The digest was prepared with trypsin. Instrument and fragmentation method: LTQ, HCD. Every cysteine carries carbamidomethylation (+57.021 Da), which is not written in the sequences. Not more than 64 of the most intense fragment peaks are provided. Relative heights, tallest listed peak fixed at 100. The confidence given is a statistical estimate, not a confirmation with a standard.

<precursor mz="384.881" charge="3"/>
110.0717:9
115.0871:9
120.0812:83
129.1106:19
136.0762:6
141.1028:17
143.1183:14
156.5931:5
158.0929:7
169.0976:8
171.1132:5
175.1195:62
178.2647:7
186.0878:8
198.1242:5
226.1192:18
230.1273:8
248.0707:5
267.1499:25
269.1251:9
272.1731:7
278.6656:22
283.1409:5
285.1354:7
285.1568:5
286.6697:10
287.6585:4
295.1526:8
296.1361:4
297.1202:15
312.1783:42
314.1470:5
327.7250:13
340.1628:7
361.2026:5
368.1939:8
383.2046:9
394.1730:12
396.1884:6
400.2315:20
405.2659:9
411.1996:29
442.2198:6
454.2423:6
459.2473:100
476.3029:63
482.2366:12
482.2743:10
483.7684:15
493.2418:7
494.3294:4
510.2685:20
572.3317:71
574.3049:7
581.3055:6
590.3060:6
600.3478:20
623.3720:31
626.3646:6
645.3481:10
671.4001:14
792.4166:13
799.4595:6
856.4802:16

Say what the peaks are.
175.1195: y1; 312.1783: y2; 156.5931: y2^2; 459.2473: y3; 230.1273: y3^2; 572.3317: y4; 286.6697: y4^2; 671.4001: y5; 799.4595: y7; 400.2315: y7^2; 856.4802: y8; 361.2026: y10^3; 169.0976: b2; 411.1996: b5; 482.2366: b6; 581.3055: b7; 158.0929: y1-NH3; 295.1526: y2-NH3; 442.2198: y3-NH3; 394.1730: b5-NH3; 141.1028: a2; 383.2046: a5; 454.2423: a6; 143.1183: internal AV-CO; 171.1132: internal AV; 186.0878: internal QG; 198.1242: internal PQ-CO; 226.1192: internal PQ; 283.1409: internal PQG; 285.1354: internal FH; 285.1568: internal GGAV; 314.1470: internal QGGA; 340.1628: internal PQGG; 510.2685: internal PQGGAV; 110.0717: imm. H; 120.0812: imm. F

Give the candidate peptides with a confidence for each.
APQGGAVLFHR
Match probability: 0.99